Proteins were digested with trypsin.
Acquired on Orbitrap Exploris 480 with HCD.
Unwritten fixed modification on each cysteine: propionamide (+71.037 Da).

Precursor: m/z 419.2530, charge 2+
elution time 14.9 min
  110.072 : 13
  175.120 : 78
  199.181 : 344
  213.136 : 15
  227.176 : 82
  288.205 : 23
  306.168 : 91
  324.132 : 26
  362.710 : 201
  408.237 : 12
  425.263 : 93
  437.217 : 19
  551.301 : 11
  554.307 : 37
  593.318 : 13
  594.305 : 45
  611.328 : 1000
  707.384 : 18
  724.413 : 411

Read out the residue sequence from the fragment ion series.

A neutral mass of 836.491 Da follows from the precursor at m/z 419.2530 with charge 2+.

y ladder as read from the C-terminus, with water plus a proton (19.018) as the base:
y1 175.120: +156.102 = R
y2 288.205: +113.085 = L/I
y3 425.263: +137.058 = H
y4 554.307: +129.044 = E
y5 611.328: +57.021 = G
y6 724.413: +113.085 = L/I
Difference between MH+ and the last y ion: 113.09 = L/I

Matched peptide: ILGEHLR. Calculated mass: 836.487 Da. The mass differences alone cannot distinguish L from I.

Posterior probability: 99%
Labelled peaks: 611.328 is y5, 724.413 is y6, 199.181 is a2, 362.710 is y6++, 425.263 is y3, 306.168 is y5++, 227.176 is b2, 175.120 is y1, 594.305 is y5-NH3, 554.307 is y4, 324.132 is int(GEH), 288.205 is y2, 437.217 is int(LGEH), 707.384 is y6-NH3, 110.072 is Imm-H, 593.318 is y5-H2O, 408.237 is y3-NH3